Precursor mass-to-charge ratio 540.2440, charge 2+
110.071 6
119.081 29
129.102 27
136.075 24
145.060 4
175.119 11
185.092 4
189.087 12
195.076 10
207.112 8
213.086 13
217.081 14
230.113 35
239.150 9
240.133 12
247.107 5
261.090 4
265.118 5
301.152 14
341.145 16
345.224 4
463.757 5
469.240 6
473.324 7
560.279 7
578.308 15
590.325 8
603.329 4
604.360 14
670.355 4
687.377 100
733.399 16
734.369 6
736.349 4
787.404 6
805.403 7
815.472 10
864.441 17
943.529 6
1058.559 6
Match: AC[+57.0215]MAVEEAAK 60%; anything else 40%
Fragment assignments: {"129.102": "y1-H2O"}
Probably mixed in: TQAYPDQKPGTSGLR [z=3] - y1 175.119, b2 230.113, b3 301.152, y3 345.224, y6 590.325, y7 687.377, y8 815.472, y9 943.529, y10 1058.559

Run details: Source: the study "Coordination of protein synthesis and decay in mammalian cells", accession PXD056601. The material is from Mus musculus. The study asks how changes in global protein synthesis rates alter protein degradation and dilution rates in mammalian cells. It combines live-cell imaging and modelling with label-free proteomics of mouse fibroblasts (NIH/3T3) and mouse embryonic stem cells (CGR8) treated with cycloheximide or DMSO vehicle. The proteins were cleaved with trypsin. Fragmentation was carried out by HCD, with Orbitrap Exploris 480 as the instrument.